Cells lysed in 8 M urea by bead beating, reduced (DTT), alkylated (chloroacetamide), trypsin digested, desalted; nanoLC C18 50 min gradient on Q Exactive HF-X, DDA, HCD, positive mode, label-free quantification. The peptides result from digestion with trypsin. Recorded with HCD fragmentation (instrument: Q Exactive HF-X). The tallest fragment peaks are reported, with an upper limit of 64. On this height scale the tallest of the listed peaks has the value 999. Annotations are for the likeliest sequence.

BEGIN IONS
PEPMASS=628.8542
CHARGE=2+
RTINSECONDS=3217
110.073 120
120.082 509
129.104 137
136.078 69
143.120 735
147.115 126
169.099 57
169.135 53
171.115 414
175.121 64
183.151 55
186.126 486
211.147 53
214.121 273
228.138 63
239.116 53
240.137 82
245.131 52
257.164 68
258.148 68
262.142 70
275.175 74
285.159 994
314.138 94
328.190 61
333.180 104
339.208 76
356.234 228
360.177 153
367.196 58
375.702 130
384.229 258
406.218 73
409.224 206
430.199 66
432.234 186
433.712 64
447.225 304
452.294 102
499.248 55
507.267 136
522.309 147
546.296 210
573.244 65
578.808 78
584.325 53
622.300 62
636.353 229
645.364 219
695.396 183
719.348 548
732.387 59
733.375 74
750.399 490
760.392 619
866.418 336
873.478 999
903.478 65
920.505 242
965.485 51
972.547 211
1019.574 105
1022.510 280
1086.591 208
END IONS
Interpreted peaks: 147.115 y1+ +K | 262.142 y2+ +D | 333.180 y3+ +A | 447.225 y4+ +N | 546.296 y5+ +V | 645.364 y6+ +V | 760.392 y7+ +D | 873.478 y8+ +L | 972.547 y9+ +V | 1086.591 y10+ +N | 171.115 b2+ +GI | 285.159 b3+ +N | 384.229 b4+ +V | 129.104 y1-H2O+ | 430.199 y4-NH3+ | 143.120 a2+ | 257.164 a3+ | 356.234 a4+ | 186.126 internal NV-CO | 214.121 internal NV | 228.138 internal IN | 328.190 internal VLD
Best hit: GINVLDVVNADK
Conf.: very high, 99%
Modifications: none; Molecular formula: C54H93N15O19; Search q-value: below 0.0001; Neutral mass: 1255.694 Da; Residues the ladder does not order: G1-I2
Apparently also in the isolation window: HTGILNNLGVFPDTMQK, 3+, precursor 629.00. Ions: 239.116 b2+ | 275.175 y2+ | 406.218 y3+ | 409.224 b4+ | 507.267 y4+ | 522.309 b5+ | 636.353 b6+ | 719.348 y6+ | 750.399 b7+ | 866.418 y7+ | 920.505 b9+ | 965.485 y8+ | 1019.574 b10+ | 1022.510 y9+